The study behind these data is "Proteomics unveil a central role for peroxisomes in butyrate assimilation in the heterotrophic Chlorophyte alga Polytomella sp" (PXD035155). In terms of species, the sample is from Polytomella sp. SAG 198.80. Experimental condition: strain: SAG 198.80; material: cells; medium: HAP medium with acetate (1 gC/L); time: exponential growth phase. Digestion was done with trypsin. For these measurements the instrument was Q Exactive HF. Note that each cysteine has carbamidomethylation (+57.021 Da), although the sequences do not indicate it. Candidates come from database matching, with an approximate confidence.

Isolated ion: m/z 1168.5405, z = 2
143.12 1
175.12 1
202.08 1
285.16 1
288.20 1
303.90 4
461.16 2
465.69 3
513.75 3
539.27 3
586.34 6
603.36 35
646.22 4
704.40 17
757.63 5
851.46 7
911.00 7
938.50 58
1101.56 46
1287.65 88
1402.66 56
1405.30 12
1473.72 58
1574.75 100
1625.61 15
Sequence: AVNSSDGMTADWYSFTPAFLR
Chance of being right: 99%
Not ruled out: none
Molecular formula: C105H150N26O33S
Theoretical neutral mass: 2335.0579 Da
Precursor mass error: +3.6 ppm
Intensity explained: 89%
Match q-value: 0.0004
Protein: GMP synthase [glutamine-hydrolyzing] (PPAR00522_LOCUS17703, A0A7S0YS74)
Peak identities: y13 = 1574.75 | y10 = 1287.65 | y8 = 938.50 | y12 = 1473.72 | y11 = 1402.66 | y9 = 1101.56 | y5 = 603.36 | y6 = 704.40 | y7 = 851.46 | y5-NH3 = 586.34 | y2 = 288.20 | internal NS = 202.08 | a2 = 143.12 | y1 = 175.12 | b3 = 285.16